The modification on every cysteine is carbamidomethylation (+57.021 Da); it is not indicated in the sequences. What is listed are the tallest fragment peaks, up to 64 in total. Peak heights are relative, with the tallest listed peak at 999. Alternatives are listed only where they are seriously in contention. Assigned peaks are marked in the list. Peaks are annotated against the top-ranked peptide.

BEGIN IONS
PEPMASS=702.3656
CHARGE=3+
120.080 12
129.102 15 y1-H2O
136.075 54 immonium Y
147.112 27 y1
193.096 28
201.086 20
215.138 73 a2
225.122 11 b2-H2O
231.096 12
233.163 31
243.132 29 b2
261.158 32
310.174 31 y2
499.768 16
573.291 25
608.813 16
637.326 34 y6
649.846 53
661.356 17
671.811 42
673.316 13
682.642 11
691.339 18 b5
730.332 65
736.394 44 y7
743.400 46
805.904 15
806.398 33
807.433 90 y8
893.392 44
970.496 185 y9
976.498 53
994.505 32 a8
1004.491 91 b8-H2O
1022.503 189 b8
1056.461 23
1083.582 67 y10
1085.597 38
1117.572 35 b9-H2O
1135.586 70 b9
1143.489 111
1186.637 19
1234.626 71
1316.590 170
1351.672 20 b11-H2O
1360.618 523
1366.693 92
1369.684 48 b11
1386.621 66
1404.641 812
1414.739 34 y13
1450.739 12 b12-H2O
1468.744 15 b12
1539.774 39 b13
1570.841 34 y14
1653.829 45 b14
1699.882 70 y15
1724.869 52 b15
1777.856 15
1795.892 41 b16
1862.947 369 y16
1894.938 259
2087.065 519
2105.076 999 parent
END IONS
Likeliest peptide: ELYERPPHLYAVANAAYK (confident)
Modifications: none | Monoisotopic mass: 2104.0742 Da | Share of listed intensity explained: 47% | Bonds covered: 14 of 17 | Protein match: Unconventional myosin-Ig (Myo1g, Q5SUA5) | Protein's organism: Mus musculus | Stretches of unproven order: E1-L2, P6-H8

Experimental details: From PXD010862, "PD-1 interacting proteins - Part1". The sample was prepared from Mus musculus. The sample: material: CD4+ effector T cells; extract: Strep-Tactin affinity purification of PD-1 complexes. Protein cleavage by trypsin. Spectra from Orbitrap Fusion Lumos. These are deconvoluted peaks, so an ion of higher charge, the precursor included, can appear at its 1+ m/z.